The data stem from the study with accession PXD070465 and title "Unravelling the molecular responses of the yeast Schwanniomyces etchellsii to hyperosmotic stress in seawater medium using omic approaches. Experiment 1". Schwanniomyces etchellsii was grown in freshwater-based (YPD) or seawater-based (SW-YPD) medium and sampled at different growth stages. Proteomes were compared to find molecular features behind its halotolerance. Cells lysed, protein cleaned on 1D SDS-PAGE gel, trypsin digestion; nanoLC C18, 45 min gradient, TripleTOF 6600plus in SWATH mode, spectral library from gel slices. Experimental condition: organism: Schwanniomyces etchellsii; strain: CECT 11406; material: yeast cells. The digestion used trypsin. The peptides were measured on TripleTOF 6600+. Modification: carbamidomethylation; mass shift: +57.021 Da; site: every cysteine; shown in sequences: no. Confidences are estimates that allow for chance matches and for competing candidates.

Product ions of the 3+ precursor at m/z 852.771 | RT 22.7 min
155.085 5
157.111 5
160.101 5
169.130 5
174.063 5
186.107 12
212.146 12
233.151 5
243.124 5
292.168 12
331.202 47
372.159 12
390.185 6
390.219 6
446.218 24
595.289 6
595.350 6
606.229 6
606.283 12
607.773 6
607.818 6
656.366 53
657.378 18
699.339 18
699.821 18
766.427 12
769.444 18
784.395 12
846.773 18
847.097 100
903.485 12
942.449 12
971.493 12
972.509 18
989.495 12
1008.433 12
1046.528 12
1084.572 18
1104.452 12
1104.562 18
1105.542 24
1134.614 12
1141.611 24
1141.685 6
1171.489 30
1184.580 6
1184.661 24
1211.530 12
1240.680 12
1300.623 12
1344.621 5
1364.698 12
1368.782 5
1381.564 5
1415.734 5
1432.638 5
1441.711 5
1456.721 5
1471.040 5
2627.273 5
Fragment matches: 292.17: internal YK | 331.20: y3 | 372.16: b3-NH3 | 446.22: y4 | 656.37: y6 | 699.34: b12-H2O(2+) | 766.43: y14(2+) | 769.44: y7 | 784.40: b14-H2O(2+) | 846.77: parent-H2O(3+) | 847.10: parent-NH3(3+) | 942.45: b17-NH3(2+) | 971.49: y9 | 1008.43: b9-NH3 | 1084.57: y10 | 1104.56: b20-H2O(2+) | 1141.61: y11 | 1171.49: b10-NH3 | 1240.68: y12 | 1368.78: y13
Putative peptide: QPYPHTSVDYKVGLDSIPIDPSK
Chance of being right: 90%
Modified residues: none
Cleavages seen: 10 of 22